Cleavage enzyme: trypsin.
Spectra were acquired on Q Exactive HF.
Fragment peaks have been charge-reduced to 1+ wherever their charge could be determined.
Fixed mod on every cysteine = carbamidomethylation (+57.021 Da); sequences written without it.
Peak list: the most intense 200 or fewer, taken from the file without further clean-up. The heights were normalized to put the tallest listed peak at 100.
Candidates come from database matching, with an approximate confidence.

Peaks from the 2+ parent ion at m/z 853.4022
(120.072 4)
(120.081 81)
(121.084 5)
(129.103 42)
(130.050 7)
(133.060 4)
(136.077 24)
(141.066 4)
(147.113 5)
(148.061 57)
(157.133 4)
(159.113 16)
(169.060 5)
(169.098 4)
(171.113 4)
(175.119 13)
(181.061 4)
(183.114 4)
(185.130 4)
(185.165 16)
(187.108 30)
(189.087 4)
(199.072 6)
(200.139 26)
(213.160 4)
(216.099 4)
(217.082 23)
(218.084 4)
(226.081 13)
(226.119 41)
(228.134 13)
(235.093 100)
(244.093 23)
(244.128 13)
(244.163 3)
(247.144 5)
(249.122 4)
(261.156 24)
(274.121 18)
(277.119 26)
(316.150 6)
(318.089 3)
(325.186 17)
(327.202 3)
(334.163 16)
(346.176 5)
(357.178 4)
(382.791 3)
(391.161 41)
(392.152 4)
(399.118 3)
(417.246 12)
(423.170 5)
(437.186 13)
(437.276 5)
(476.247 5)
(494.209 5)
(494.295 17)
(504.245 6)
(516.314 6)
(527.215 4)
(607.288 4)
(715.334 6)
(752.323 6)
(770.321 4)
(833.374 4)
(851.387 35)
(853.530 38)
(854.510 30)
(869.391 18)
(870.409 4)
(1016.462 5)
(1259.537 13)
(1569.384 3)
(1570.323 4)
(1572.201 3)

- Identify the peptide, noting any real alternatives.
  EGDDKPQVFENIVSE, firm

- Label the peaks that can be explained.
  120.081: imm F
121.084: imm F 13C
130.050: y1-H2O
148.061: y1
169.060: b2-H2O
217.082: y2-H2O
218.084: y2-H2O 13C
235.093: y2
316.150: y3-H2O
325.186: int. PQV
327.202: int. NIV
334.163: y3
391.161: int. FEN
399.118: b4-H2O
504.245: int. QVFE
527.215: b5-H2O
715.334: int. PQVFEN
752.323: b7-H2O
770.321: b7
851.387: b8-H2O
869.391: b8
1016.462: b9
1259.537: b11